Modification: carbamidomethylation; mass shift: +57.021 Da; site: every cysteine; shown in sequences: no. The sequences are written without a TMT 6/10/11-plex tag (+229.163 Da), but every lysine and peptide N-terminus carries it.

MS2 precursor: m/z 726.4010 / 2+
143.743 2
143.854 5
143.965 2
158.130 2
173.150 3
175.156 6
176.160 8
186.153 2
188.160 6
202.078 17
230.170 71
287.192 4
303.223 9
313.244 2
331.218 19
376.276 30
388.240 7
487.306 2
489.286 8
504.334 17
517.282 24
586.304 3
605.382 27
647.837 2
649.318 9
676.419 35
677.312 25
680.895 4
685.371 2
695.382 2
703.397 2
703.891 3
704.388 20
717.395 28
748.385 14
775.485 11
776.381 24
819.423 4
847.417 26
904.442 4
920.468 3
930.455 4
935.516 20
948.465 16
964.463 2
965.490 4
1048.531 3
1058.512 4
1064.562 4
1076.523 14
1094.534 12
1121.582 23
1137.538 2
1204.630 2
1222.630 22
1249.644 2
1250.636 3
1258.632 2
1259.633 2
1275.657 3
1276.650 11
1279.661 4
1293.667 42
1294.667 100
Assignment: TGECVATQK (very high, 99%)
Monoisotopic mass: 1450.7856 Da | Share of listed intensity explained: 61% | Bonds covered: 8 of 8 | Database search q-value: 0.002 | From protein: Gliding motility-associated C-terminal domain-containing protein (EU348_17505, A0A411DRC3) | Neutral mass: 1450.787 Da | Order not shown by the fragments: none
Fragment annotation:
mz,ion
376.276,y1 +K
504.334,y2 +Q
605.382,y3 +T
676.419,y4 +A
775.485,y5 +V
935.516,y6 +C
1064.562,y7 +E
1121.582,y8 +G
331.218,b1 +T
388.240,b2 +G
517.282,b3 +E
677.312,b4 +C
776.381,b5 +V
847.417,b6 +A
948.465,b7 +T
1076.523,b8 +Q
487.306,y2-NH3
930.455,b7-H2O
1058.512,b8-H2O
303.223,a1
489.286,a3
649.318,a4
748.385,a5
819.423,a6
920.468,a7
1048.531,a8
717.395,prec-H2O^2
230.170,intact tag

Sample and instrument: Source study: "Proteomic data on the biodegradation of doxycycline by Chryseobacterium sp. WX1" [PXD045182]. Sample origin: Chryseobacterium sp. P567. Conditions of this sample: strain: WX1; material: cells; time: 24 h; medium: doxycycline degradation medium. The enzyme used for digestion was trypsin. The peptide ions were fragmented by HCD; the mass spectrometer was Orbitrap Exploris 480.